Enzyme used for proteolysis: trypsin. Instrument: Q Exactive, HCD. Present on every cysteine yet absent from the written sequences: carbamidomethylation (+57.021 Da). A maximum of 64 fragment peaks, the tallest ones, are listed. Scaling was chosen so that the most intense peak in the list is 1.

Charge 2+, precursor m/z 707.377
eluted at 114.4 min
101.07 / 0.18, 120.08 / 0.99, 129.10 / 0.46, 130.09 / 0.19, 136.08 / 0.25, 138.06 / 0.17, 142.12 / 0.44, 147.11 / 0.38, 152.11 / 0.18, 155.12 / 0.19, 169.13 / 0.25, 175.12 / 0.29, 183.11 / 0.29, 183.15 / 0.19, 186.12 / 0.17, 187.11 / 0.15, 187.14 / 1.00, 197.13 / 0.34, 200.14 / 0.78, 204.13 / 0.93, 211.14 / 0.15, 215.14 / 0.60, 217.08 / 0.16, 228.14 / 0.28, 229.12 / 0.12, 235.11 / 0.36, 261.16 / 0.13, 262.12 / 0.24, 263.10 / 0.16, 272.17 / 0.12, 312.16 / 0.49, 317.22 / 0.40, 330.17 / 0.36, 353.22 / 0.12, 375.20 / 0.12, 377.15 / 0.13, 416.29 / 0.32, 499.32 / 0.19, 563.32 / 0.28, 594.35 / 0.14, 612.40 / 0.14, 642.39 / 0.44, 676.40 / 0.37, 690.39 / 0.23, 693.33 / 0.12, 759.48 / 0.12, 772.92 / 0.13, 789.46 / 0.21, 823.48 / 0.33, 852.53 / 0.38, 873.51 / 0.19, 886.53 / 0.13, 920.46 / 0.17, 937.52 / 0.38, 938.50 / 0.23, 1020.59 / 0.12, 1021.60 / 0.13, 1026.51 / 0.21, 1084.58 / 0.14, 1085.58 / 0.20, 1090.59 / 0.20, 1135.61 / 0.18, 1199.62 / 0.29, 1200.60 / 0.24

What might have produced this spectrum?
1) LTDFNFLM[Oxidation]VLGK: 0.99

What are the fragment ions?
a2: 187.14
imm. F: 120.08
y2: 204.13
b2: 215.14
b3-H2O: 312.16
y1-H2O: 129.10
y3: 317.22
y1: 147.11
y8: 937.52
y6: 676.40
b3: 330.17
int DF-CO: 235.11
b2-H2O: 197.13
y7: 823.48
y4: 416.29
y10: 1199.62
y5: 563.32
int FN: 262.12
y1-NH3: 130.09
y5-CH4SO: 499.32
y8-CH4SO: 873.51
y10-CH4SO: 1135.61
y2-H2O: 186.12
int TD: 217.08
int DF: 263.10
y2-NH3: 187.11
y9: 1084.58
int DFN: 377.15
y9-CH4SO 13C: 1021.60
y7-CH4SO: 759.48
y9-CH4SO: 1020.59
int NFL: 375.20

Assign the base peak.
That peak, m/z 187.14, is a2: the first 2 residues (LT), charge 1+, minus CO.